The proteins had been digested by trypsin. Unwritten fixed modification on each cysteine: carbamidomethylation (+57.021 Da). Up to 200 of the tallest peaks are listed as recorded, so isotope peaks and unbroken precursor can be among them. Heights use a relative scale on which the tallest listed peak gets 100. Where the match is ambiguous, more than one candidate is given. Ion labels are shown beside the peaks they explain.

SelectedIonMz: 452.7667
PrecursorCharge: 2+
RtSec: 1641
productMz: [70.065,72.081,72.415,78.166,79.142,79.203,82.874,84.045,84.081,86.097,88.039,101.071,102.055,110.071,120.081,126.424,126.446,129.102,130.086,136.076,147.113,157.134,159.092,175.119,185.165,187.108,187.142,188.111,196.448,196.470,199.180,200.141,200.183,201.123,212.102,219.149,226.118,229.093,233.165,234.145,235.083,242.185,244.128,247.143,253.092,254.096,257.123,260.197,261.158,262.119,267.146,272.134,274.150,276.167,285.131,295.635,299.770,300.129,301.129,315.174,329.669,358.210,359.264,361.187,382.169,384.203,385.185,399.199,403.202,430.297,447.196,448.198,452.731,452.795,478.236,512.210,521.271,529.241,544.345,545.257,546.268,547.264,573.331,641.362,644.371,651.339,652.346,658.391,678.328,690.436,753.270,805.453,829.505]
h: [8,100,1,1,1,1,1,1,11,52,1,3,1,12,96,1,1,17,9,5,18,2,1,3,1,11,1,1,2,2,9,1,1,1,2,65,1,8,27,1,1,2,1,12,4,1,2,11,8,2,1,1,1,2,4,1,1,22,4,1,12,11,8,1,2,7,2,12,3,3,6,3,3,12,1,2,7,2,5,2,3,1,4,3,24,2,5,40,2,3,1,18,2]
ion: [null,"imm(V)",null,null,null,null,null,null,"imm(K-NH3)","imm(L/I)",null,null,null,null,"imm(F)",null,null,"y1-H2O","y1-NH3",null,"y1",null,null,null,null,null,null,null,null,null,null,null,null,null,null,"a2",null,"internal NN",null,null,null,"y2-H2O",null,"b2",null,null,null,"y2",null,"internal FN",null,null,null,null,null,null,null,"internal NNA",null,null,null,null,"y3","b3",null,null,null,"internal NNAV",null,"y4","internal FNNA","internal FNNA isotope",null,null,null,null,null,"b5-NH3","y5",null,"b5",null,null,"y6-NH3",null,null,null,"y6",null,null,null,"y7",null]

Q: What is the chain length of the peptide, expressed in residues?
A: Length: 8 residues.

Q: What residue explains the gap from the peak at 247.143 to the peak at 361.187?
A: Gap: 114.044 | Match: asparagine (N) | Residue mass: 114.043

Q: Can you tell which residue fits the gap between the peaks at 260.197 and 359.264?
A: The difference is 99.067, which corresponds to valine (V), residue mass 99.068.

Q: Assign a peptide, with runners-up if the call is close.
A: VFNNAVLK
Chance of being right: 0.99

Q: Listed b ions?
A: b2, b3 and b5.

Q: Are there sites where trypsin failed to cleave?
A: The peptide contains none.

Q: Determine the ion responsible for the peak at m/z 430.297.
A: m/z 430.297: y4, the last 4 residues (AVLK), charge 1+.

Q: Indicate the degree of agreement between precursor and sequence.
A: Theoretical m/z = 452.7662, thus error = +1.2 ppm.